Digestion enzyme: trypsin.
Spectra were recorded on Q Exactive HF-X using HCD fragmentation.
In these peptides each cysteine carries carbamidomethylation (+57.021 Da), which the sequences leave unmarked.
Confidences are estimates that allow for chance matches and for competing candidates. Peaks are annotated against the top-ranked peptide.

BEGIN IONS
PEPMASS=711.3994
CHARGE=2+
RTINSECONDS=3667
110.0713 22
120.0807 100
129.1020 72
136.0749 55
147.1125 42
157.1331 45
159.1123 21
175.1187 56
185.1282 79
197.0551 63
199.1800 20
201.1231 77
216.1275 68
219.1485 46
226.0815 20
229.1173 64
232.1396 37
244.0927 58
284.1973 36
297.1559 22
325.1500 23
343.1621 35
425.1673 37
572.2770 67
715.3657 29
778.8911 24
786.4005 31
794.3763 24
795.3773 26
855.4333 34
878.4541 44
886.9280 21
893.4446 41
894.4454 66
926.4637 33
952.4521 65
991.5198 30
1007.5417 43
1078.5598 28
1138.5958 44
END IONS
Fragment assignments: [(147.1125, "y1"), (878.4541, "y7"), (991.5198, "y8"), (1138.5958, "y9"), (185.1282, "b2"), (284.1973, "b3"), (129.1020, "y1-H2O"), (157.1331, "a2"), (120.0807, "immonium F")]
Proposed peptide: ALVFLNNNFNKK (prob. 0.90)
PTMs: none
Elemental formula: C66H104N18O17
Precursor mass error: +1.1 ppm
Bonds covered: 5 of 11
Neutral mass: 1420.784 Da